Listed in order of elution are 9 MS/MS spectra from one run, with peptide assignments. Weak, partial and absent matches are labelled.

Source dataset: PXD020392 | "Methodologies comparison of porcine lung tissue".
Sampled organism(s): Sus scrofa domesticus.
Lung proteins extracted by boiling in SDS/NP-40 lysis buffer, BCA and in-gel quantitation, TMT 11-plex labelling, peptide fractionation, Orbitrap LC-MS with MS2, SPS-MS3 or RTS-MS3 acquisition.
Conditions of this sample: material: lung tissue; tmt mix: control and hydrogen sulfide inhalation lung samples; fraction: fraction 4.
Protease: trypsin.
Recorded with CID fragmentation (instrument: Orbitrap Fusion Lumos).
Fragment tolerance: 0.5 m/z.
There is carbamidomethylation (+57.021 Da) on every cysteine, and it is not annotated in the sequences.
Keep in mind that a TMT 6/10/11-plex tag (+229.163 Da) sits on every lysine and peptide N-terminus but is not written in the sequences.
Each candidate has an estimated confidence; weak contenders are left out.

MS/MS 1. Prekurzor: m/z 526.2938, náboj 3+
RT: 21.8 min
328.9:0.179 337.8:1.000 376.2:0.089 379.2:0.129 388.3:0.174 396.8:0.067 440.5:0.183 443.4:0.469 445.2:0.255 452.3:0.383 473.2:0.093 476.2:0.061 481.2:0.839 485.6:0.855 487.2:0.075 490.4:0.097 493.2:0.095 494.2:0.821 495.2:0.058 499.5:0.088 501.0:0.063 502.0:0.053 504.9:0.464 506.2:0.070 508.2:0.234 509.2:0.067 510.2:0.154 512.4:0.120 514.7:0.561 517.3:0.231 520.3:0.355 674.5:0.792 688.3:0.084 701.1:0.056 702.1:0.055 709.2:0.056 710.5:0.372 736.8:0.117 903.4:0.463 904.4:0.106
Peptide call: VSASNSQPSNK
Assignment confidence: 90%
Fragment annotation: y1 = 376.2, y2 = 490.4, y4 = 674.5, y4 2+ = 337.8, y6 2+ = 445.2, b3 = 487.2, b5 = 688.3, b7 = 903.4, b7 2+ = 452.3, b8 2+ = 501.0, y2-NH3 = 473.2, y7-H2O 2+ = 493.2, b6-H2O 2+ = 379.2, b7-H2O 2+ = 443.4, b6 2+ or a2 = 388.3, p-H2O 3+ = 520.3, b7 iso1 = 904.4

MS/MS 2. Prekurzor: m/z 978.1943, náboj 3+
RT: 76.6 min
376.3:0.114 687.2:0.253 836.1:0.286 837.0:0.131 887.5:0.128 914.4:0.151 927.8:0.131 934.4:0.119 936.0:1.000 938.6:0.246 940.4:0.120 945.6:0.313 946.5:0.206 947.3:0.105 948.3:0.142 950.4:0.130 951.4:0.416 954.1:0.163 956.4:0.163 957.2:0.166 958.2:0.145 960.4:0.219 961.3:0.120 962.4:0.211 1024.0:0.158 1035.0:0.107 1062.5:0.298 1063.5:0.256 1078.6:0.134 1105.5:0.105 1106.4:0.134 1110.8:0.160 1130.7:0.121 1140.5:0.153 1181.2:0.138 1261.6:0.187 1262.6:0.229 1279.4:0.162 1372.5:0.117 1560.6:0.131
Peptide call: RRISGSAFVGAMPVPDQPSSASEK
Assignment confidence: 80%
Fragment annotation: y1 = 376.3, y7 = 934.4, y8 = 1062.5, y18 2+ = 1024.0, b16 2+ = 936.0, b23 2+ = 1279.4, y21-H2O 2+ = 1130.7, y8 iso1 = 1063.5

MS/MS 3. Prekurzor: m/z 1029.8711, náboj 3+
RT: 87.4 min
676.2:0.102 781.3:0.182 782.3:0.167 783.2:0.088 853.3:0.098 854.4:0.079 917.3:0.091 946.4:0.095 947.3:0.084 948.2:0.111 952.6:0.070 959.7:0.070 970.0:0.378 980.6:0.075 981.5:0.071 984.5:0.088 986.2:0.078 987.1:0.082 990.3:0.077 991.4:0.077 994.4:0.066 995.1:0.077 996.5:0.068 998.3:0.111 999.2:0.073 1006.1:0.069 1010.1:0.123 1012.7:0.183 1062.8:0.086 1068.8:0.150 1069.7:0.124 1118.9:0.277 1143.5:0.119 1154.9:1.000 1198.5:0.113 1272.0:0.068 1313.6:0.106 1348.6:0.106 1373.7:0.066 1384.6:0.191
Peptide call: SGGDLTSVDPM[Oxidation]VLEQYVVVADYQK
Assignment confidence: 85%
Fragment annotation: y5 = 853.3, y6 = 952.6, y9 = 1313.6, b8 = 946.4, b18 2+ = 1068.8, b17-H2O 2+ = 1010.1

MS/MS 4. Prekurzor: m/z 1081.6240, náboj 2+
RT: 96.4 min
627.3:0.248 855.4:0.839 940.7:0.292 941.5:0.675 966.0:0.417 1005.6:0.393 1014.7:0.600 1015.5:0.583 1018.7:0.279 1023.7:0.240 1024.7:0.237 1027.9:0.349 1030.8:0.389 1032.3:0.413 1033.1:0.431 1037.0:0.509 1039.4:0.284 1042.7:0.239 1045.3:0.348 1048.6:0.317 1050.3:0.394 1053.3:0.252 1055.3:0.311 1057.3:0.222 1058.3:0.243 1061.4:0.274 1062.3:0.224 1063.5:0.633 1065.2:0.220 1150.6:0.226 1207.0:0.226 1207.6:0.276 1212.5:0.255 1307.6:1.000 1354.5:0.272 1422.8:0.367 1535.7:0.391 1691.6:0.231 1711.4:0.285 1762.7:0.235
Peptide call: AVAGVIDLGTVEIFPIYR
Assignment confidence: 90%
Fragment annotation: y11 = 1307.6, y12 = 1422.8, y13 = 1535.7, y16 = 1762.7, b5 = 627.3, b7 = 855.4, b12 = 1354.5, b11-H2O = 1207.6

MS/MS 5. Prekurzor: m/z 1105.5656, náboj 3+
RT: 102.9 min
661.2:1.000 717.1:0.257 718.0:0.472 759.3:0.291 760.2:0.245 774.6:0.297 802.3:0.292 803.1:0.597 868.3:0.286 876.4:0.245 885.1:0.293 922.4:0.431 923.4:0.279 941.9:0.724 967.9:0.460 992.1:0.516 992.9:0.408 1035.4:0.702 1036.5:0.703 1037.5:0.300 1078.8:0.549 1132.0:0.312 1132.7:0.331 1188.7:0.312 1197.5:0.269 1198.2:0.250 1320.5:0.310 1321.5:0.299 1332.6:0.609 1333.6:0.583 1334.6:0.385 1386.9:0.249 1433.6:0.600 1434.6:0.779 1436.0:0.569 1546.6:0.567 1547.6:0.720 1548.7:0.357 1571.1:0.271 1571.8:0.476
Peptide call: SELSGNFEQVILGM[Oxidation]MTPTVLYDVQELR
Assignment confidence: 60%
Not ruled out: SELSGNFEQVILGMM[Oxidation]TPTVLYDVQELR (confidence 30%)
Fragment annotation, assuming the first: y6 = 759.3, y7 = 922.4, y8 = 1035.4, y11 = 1332.6, y15 2+ = 885.1, b10 = 1320.5, b12 = 1546.6, b13 2+ = 802.3, b16 2+ = 992.1, b20 2+ = 1197.5, b26 2+ = 1571.1, y12 2+ or b11 2+ = 717.1, y16 2+ or b15 2+ = 941.9, y12 or b11 = 1433.6, y7 iso1 = 923.4, b10 iso1 = 1321.5, y11 iso1 = 1333.6

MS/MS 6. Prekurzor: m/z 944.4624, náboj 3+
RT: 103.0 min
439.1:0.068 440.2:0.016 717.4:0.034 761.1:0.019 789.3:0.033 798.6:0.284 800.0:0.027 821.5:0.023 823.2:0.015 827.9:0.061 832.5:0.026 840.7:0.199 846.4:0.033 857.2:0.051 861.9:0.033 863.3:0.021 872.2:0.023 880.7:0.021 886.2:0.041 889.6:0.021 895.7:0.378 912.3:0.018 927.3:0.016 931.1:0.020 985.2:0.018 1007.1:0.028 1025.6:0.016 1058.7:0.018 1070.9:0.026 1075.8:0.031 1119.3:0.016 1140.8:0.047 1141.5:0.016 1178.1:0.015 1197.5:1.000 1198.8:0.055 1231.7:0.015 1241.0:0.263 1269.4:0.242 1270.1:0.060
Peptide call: GVEIEGPLSAETNWDIAHMISGFE
Assignment confidence: 90%
Fragment annotation: y4 = 439.1, b14 2+ = 857.2, b19 2+ = 1140.8, b20 2+ = 1197.5, b21 2+ = 1241.0, b22 2+ = 1269.4, y16-H2O 2+ or b23 3+ = 895.7, y4 iso1 = 440.2

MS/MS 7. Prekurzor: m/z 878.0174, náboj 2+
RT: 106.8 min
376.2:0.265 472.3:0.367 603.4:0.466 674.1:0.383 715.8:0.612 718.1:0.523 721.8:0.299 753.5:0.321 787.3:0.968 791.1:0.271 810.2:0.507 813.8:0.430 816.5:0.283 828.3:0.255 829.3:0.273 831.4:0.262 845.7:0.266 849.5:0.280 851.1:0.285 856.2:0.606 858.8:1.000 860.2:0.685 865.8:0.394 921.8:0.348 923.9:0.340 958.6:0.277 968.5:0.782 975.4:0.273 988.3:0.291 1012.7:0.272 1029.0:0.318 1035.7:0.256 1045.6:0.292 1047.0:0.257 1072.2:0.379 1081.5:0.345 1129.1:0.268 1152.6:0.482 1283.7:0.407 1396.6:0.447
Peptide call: ELMALPVLEELLR
Assignment confidence: 90%
Fragment annotation: y8 = 968.5, y9 = 1081.5, y10 = 1152.6, y11 = 1283.7, y12 = 1396.6, b2 = 472.3, b3 = 603.4, b5 = 787.3

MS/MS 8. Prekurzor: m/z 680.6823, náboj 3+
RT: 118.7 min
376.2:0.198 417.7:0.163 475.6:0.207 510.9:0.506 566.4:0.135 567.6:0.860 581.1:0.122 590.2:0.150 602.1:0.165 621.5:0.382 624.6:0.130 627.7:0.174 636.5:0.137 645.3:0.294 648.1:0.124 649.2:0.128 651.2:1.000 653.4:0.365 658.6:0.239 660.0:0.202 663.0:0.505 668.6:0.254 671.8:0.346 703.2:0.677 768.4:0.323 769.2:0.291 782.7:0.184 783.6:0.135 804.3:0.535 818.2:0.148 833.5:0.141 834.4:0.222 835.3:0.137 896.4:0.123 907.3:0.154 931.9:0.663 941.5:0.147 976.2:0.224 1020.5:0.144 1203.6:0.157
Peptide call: LASYVAWIDGVMADSAAA
Assignment confidence: 60%
Fragment annotation: y10 = 907.3, b6 = 834.4, b10 2+ = 653.4, b11 2+ = 703.2, b12 2+ = 768.4, b13 2+ = 804.3, b17 2+ = 976.2, b7 2+ or y11 2+ = 510.9, b7 or y11 = 1020.5, b6 iso1 = 835.3

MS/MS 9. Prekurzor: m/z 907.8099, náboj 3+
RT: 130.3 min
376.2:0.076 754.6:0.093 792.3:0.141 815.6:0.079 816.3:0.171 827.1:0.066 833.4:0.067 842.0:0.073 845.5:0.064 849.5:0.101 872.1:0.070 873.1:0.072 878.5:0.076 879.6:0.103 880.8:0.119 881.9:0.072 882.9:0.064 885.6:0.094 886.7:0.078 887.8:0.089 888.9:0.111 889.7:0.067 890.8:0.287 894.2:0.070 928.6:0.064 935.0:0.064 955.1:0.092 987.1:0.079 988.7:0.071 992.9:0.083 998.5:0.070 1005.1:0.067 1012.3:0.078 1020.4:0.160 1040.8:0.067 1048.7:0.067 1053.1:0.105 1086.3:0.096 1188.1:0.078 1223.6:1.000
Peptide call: unassigned